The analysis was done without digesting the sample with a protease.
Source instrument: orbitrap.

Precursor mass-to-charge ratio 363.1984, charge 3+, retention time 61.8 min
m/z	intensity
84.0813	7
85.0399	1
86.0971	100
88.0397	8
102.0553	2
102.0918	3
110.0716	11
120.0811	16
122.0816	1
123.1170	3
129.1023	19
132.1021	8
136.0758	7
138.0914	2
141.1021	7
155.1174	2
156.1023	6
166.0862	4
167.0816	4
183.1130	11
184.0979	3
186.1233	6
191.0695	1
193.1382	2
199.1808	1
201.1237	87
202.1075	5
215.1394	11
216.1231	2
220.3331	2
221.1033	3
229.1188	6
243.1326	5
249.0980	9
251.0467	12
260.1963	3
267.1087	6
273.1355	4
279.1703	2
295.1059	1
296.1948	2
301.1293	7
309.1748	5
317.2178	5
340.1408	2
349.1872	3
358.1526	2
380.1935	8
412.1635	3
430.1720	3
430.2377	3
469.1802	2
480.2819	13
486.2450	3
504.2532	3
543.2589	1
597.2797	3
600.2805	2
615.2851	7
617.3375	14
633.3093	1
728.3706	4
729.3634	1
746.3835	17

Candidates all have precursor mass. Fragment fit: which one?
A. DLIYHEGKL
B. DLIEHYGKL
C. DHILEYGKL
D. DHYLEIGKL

Answer: B

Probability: 99%
Annotation: 84.0813 (imm. K-NH3) | 86.0971 (imm. L/I) | 88.0397 (a1) | 102.0553 (imm. E) | 110.0716 (imm. H) | 132.1021 (y1) | 136.0758 (imm. Y) | 186.1233 (int. GK) | 201.1237 (a2) | 215.1394 (int. IE-CO) | 229.1188 (b2) | 243.1326 (int. IE) | 249.0980 (int. EH-H2O) | 260.1963 (y2) | 267.1087 (int. EH) | 273.1355 (int. HY-CO) | 301.1293 (int. HY) | 309.1748 (y5++) | 317.2178 (y3) | 349.1872 (int. YGK) | 358.1526 (int. HYG) | 380.1935 (int. IEH) | 412.1635 (int. EHY-H2O) | 430.1720 (int. EHY) | 430.2377 (y7++) | 480.2819 (y4) | 486.2450 (int. HYGK) | 543.2589 (int. IEHY) | 617.3375 (y5) | 728.3706 (y6-H2O) | 729.3634 (y6-NH3) | 746.3835 (y6)